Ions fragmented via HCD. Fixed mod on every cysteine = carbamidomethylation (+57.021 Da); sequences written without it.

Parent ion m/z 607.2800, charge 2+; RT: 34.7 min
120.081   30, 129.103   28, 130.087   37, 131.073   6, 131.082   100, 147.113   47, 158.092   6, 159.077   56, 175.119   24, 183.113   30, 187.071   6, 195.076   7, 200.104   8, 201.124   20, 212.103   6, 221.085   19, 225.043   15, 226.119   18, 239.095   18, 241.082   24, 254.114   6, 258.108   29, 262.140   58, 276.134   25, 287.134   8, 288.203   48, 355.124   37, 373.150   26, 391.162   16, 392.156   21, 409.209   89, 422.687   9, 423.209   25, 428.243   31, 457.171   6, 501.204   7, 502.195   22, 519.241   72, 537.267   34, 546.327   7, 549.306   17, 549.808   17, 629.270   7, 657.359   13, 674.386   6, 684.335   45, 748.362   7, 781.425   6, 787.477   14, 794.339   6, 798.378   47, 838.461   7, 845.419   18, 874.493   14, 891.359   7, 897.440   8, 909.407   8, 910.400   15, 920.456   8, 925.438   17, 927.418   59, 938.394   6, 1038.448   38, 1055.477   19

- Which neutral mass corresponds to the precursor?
  1212.545 Da, obtained as 2 × (m/z − 1.00728).

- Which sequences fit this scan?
    SAQENFQFDK | near certain

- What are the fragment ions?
  147.113,y1
262.140,y2
409.209,y3
537.267,y4
684.335,y5
798.378,y6
927.418,y7
1055.477,y8
159.077,b2
287.134,b3
129.103,y1-H2O
130.087,y1-NH3
909.407,y7-H2O
910.400,y7-NH3
1038.448,y8-NH3
519.241,y8-H2O(2+)
131.082,a2
200.104,internal-AQ
258.108,internal-QE
276.134,internal-FQ
373.150,internal-ENF-H2O
391.162,internal-ENF
120.081,F immonium